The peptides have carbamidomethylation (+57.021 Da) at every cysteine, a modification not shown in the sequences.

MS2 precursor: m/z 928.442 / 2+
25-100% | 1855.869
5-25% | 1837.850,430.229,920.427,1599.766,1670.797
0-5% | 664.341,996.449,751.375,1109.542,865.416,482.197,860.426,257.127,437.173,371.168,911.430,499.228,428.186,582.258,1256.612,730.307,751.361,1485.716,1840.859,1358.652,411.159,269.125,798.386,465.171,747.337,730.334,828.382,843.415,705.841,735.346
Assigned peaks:
ion	m/z
y4	430.229
y6 +PH	664.341
y7 +S	751.375
y8 +N	865.416
y9 +M	996.449
y10 +L	1109.542
y11 +F	1256.612
y14 +GAT	1485.716
y15 +N	1599.766
y16 +A	1670.797
b3 +NAA	257.127
b4 +N	371.168
b5 +G	428.186
b6 +A	499.228
b8 +TF	747.337
b9 +L	860.426
y13-H2O(2+)	705.841
b5-NH3	411.159
b6-NH3	482.197
b7-H2O	582.258
b8-NH3	730.307
prec	1855.869
Hits:
1. NAANGATFLMNSPHPADK (99%)
Mods: none
Elemental formula: C79H122N24O26S
Protein match: Pyruvate flavodoxin/ferredoxin oxidoreductase domain protein (Amuc_0799, B2UQ98)
Location: 516-533
Measured neutral mass: 1854.869 Da
Order not shown by the fragments: N1-A2, P13-H14, P15-K18

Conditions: The sample analysed here came from Akkermansia muciniphila ATCC BAA-835. The sample: strain: ATCC BAA-835; treatment: monoculture; medium: BHI base medium; material: cell pellet; time: 24 h. Peptides were generated by digestion with trypsin. Instrument: timsTOF Pro.